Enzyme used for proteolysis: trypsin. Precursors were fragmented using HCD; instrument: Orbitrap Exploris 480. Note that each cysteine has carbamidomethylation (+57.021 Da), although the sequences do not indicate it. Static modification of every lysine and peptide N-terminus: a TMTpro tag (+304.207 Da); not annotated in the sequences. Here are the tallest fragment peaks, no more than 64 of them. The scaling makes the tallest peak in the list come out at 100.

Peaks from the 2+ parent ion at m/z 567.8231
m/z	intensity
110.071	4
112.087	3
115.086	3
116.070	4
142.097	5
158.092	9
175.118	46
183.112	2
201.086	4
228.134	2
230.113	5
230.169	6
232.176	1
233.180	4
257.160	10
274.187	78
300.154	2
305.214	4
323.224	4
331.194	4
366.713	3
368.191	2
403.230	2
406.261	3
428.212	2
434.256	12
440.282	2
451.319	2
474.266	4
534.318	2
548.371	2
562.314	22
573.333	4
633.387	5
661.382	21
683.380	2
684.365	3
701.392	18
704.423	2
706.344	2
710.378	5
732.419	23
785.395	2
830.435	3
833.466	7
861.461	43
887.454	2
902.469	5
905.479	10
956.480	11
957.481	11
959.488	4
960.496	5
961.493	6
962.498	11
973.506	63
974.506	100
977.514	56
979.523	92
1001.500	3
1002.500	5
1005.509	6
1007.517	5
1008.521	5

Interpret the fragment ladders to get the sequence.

With m/z 567.8231 and charge 2+, the precursor has a neutral mass of 1133.632 Da.

In the y series, reading runs from the C-terminus and begins at water plus a proton (19.018):
y1 175.118: +156.100 = R
y2 274.187: +99.069 = V
y3 403.230: +129.043 = E
y4 474.266: +71.036 = A
y5 573.333: +99.067 = V
y6 701.392: +128.059 = Q
Subtracting the last y ion from MH+: 433.25 = E with the terminal +304.21

Series: b; read from: N-terminus; start: a proton (1.007):
b1 434.256: +433.249 = E with the terminal +304.21
b2 562.314: +128.058 = Q
b3 661.382: +99.068 = V
b4 732.419: +71.037 = A
b5 861.461: +129.042 = E
Going from the last b ion to the whole peptide (MH+ minus water): 255.17 = a gap that could be R + V

The peptide EQVAEVR is the match, with a theoretical mass of 1133.637 Da.

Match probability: 99%
Peaks accounted for:
112.087	Imm-R-NH3
158.092	y1-NH3
175.118	y1
257.160	y2-NH3
274.187	y2
300.154	internal VAE
305.214	intact tag
403.230	y3
406.261	a1
428.212	internal QVAE
434.256	b1
474.266	y4
534.318	a2
562.314	b2
573.333	y5
633.387	a3
661.382	b3
683.380	y6-H2O
684.365	y6-NH3
701.392	y6
704.423	a4
732.419	b4
833.466	a5
861.461	b5